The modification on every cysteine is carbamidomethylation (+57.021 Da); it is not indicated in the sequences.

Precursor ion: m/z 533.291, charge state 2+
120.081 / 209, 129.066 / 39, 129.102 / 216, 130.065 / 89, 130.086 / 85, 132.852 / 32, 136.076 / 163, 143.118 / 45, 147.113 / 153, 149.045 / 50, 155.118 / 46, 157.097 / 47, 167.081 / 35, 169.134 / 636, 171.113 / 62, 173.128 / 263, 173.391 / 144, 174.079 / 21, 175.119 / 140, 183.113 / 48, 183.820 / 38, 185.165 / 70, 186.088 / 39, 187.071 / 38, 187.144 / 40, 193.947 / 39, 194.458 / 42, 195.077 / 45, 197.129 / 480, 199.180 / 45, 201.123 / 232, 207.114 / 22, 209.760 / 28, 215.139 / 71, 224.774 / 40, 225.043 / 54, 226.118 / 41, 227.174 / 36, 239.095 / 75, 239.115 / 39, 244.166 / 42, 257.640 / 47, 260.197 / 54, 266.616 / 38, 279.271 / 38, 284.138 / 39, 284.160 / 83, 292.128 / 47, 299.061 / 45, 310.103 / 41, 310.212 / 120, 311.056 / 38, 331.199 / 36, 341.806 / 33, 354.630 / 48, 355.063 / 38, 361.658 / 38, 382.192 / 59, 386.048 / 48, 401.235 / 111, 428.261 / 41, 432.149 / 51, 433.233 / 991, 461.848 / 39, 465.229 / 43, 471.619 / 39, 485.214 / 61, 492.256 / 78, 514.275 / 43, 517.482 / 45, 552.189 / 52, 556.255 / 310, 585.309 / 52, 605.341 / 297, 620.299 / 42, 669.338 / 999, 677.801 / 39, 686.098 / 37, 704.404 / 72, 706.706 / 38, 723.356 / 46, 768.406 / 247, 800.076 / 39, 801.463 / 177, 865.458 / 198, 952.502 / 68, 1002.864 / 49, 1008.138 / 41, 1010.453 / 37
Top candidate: LSPVLAM[+15.9949]YR (confident, 99%)
Mods: oxidation on M7; Monoisotopic mass: 1064.5689 Da; Share of listed intensity explained: 49%; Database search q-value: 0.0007; Precursor neutral mass: 1064.567 Da
Fragment matches: 175.12 y1 +R, 485.21 y3 +M[+15.9949]Y, 556.26 y4 +A, 669.34 y5 +L, 768.41 y6 +V, 865.46 y7 +P, 433.23 y7++, 201.12 b2 +LS, 492.26 y4-CH4SO, 605.34 y5-CH4SO, 704.40 y6-CH4SO, 801.46 y7-CH4SO, 401.24 y7-CH4SO++, 183.11 b2-H2O, 173.13 a2, 284.16 internal SPV, 310.21 internal PVL, 136.08 imm. Y

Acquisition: Conditions of this sample: organism: human gut microbiota; material: fecal microbes (stool). Proteolysis: trypsin. Measured on Orbitrap Fusion (HCD).